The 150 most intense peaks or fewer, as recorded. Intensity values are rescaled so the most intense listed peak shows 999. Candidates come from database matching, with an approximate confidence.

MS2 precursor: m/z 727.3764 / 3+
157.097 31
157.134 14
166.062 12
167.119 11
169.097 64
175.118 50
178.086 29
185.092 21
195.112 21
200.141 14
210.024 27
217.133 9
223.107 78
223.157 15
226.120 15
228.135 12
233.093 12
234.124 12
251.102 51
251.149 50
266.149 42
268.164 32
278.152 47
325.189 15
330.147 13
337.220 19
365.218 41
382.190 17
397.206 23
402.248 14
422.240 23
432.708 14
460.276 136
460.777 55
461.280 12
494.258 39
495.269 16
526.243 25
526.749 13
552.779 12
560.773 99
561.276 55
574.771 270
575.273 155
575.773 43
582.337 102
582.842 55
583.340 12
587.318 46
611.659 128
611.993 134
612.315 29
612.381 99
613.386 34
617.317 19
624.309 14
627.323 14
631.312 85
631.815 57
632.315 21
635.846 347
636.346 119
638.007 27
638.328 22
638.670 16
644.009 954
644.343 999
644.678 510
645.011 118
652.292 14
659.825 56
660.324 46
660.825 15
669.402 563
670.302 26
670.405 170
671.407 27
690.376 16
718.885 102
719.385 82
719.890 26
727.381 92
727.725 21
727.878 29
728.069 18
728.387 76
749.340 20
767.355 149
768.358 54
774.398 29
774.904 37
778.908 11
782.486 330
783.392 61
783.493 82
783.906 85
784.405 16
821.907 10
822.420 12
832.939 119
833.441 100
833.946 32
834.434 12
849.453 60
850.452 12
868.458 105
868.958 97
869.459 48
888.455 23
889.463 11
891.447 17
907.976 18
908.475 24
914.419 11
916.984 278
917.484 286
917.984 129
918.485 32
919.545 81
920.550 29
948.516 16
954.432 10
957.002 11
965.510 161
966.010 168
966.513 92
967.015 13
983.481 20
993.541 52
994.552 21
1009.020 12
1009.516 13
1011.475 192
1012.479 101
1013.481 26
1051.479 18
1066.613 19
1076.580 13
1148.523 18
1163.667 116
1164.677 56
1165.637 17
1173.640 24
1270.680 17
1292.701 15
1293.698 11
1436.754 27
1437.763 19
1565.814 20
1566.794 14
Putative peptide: YSPPAVEGSEPFHLGPINLR, 99%
PTMs: none
Molecular formula: C100H150N26O29
Calculated monoisotopic mass: 2179.1062 Da
Cleavages seen: 17 of 19
Protein's organism: Pseudomonas aeruginosa
Observed mass: 2179.107 Da
Fragment annotation: 175.12: y1, 402.25: y3, 612.38: y5, 669.40: y6, 782.49: y7, 919.55: y8, 460.28: y8++, 1066.61: y9, 1163.67: y10, 582.34: y10++, 1292.70: y11, 690.38: y12++, 1436.75: y13, 718.89: y13++, 1565.81: y14, 832.94: y15++, 868.46: y16++, 916.98: y17++, 611.66: y17+++, 965.51: y18++, 644.01: y18+++, 1009.02: y19++, 251.10: b2, 774.40: y14-H2O++, 907.98: y17-H2O++, 908.48: y17-NH3++, 957.00: y18-NH3++, 233.09: b2-H2O, 330.15: b3-H2O, 223.11: a2, 157.10: internal SP-CO, 167.12: internal PP-CO, 169.10: internal PA, 185.09: internal SP, 195.11: internal PP, 200.14: internal IN-CO, 223.16: internal HL-CO, 228.14: internal IN, 251.15: internal HL, 266.15: internal PPA, 268.16: internal PAV, 325.19: internal PIN, 365.22: internal PPAV, 382.19: internal PFH, 397.21: internal PAVE, 494.26: internal PPAVE, 495.27: internal PFHL, 460.78: y8++ isotope, 461.28: y8++ 2nd isotope, 582.84: y10++ isotope, 583.34: y10++ 2nd isotope, 611.99: y17+++ isotope, 613.39: y5 isotope, 644.34: y18+++ isotope, 644.68: y18+++ 2nd isotope, 645.01: y18+++ 3rd isotope, 670.41: y6 isotope, 671.41: y6 2nd isotope, 719.39: y13++ isotope, 719.89: y13++ 2nd isotope, 774.90: y14-H2O++ isotope, 783.49: y7 isotope, 833.44: y15++ isotope, 833.95: y15++ 2nd isotope, 868.96: y16++ isotope, 869.46: y16++ 2nd isotope, 917.48: y17++ isotope, 917.98: y17++ 2nd isotope, 918.49: y17++ 3rd isotope, 920.55: y8 isotope, 966.01: y18++ isotope, 966.51: y18++ 2nd isotope, 967.02: y18++ 3rd isotope, 1009.52: y19++ isotope, 1164.68: y10 isotope, 1293.70: y11 isotope, 1437.76: y13 isotope

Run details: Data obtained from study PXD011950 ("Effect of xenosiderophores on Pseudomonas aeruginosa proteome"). Sampled organism(s): Pseudomonas aeruginosa PAO1. Sample details: strain: PAO1; material: cell lysate; medium: iron-starvation medium. Peptides were produced with trypsin as the protease. Mass spectrometer used: Q Exactive.